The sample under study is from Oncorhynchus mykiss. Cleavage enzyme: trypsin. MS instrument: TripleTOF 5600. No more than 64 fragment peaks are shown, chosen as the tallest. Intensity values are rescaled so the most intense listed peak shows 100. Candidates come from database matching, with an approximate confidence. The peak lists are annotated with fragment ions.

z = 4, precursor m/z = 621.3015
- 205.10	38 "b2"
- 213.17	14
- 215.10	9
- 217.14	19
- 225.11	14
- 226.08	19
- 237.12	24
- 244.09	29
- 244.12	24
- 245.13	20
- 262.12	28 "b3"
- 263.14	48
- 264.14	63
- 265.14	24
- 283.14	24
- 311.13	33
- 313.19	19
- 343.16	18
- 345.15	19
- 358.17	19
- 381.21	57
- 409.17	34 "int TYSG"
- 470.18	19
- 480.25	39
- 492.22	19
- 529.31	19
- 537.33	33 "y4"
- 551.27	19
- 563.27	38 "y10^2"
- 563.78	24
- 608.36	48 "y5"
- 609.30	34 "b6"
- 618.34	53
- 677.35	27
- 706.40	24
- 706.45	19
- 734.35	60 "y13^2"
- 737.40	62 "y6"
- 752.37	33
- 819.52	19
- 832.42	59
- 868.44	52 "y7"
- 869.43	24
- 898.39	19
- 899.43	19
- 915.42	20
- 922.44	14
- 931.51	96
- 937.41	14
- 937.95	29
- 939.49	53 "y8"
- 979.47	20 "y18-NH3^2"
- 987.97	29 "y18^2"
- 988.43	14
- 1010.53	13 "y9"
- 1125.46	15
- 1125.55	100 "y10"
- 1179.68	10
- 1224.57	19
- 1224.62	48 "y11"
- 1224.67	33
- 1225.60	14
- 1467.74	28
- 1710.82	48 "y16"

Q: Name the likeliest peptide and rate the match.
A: GFGFVTYSGVNEVDAAMEARPHK (high, 99%)

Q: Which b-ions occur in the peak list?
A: b2, b3 and b6.

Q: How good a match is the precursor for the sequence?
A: Calculation gives m/z 621.3009, hence an error of +0.9 ppm.